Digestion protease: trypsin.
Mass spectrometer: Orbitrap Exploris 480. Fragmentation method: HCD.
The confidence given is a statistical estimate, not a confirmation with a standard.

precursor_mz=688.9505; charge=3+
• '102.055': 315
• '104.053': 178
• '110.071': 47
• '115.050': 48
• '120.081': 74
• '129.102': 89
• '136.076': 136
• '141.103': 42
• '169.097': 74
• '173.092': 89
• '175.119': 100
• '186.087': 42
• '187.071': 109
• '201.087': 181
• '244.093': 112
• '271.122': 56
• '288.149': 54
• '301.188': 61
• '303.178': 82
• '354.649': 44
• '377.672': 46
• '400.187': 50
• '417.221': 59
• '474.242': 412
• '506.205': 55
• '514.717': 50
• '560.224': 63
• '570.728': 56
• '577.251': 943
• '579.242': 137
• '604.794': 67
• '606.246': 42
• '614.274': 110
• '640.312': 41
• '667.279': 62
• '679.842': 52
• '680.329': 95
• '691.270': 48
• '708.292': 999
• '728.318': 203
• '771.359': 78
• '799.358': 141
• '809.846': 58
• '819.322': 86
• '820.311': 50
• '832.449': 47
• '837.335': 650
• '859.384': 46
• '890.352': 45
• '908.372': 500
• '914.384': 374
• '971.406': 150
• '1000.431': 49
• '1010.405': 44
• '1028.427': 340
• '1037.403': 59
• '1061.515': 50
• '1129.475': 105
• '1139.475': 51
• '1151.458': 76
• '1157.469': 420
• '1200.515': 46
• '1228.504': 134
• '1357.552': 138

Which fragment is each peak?
102.055 (imm. E); 104.053 (imm. M); 115.050 (int(GG)); 136.076 (imm. Y); 173.092 (int(EA-CO)); 175.119 (y1); 186.087 (int(NA)); 187.071 (int(AD)); 201.087 (int(EA)); 244.093 (int(ADG)); 271.122 (b2-NH3); 288.149 (b2); 303.178 (y3); 354.649 (y7^2+); 417.221 (y4); 474.242 (y5); 506.205 (b9-NH3^2+); 514.717 (b9^2+); 560.224 (y6-NH3); 570.728 (b10-NH3^2+); 577.251 (y6); 579.242 (b10^2+); 606.246 (b11-NH3^2+); 614.274 (b4); 691.270 (y7-NH3); 708.292 (y7); 728.318 (b5); 771.359 (a6); 799.358 (b6); 819.322 (y8-H2O); 820.311 (y8-NH3); 837.335 (y8); 908.372 (y9); 914.384 (b7); 971.406 (b8); 1000.431 (a9); 1028.427 (b9); 1129.475 (a10); 1151.458 (y12); 1157.469 (b10); 1200.515 (a11); 1228.504 (b11); 1357.552 (b12)

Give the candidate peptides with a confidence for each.
MRYYNADGGEAEMCGNGAR - confident